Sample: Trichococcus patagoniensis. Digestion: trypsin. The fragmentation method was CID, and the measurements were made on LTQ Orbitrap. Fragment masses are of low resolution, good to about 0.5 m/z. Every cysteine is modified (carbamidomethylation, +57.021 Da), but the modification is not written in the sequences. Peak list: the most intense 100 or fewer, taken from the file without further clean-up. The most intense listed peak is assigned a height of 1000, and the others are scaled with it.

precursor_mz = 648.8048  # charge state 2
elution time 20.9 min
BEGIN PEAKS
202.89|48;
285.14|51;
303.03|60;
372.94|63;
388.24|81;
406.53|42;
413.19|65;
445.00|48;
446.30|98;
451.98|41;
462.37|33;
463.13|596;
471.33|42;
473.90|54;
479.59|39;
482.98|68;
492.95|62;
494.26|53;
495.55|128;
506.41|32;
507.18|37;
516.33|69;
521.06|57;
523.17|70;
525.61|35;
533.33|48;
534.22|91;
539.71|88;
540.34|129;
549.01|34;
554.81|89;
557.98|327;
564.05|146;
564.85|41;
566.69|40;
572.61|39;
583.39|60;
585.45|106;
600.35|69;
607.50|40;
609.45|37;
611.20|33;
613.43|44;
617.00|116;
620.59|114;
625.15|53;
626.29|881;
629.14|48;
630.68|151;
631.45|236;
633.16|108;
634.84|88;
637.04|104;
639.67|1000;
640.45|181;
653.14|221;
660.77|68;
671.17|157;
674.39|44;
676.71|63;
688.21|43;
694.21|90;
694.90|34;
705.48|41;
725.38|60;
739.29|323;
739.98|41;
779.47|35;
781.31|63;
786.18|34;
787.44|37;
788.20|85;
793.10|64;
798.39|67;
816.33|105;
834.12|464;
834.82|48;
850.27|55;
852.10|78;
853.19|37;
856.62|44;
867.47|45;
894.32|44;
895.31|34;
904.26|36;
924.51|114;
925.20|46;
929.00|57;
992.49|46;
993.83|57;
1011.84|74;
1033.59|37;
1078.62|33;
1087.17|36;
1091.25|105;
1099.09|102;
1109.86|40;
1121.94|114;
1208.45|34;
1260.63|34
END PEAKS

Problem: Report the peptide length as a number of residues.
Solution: Residue count: 11.

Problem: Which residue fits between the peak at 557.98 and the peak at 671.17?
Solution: Peak-to-peak difference 113.19; matches leucine or isoleucine (L/I), residue mass 113.08.

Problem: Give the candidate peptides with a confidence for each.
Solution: GLDSGQLYCQR [very high]

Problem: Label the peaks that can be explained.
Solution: 639.67 = prec-H2O 2+, 626.29 = y4, 463.13 = y3, 834.12 = b8, 557.98 = b6, 739.29 = y5, 653.14 = b7-H2O, 671.17 = b7, 564.05 = y9 2+, 540.34 = b6-H2O, 924.51 = y7, 620.59 = y10 2+, 816.33 = b8-H2O, 554.81 = y9-H2O 2+, 303.03 = y2, 850.27 = y6-NH3, 285.14 = y2-H2O, 867.47 = y6

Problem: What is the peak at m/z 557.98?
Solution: Peak m/z 557.98 -> b6: the first 6 residues (GLDSGQ), charge 1+.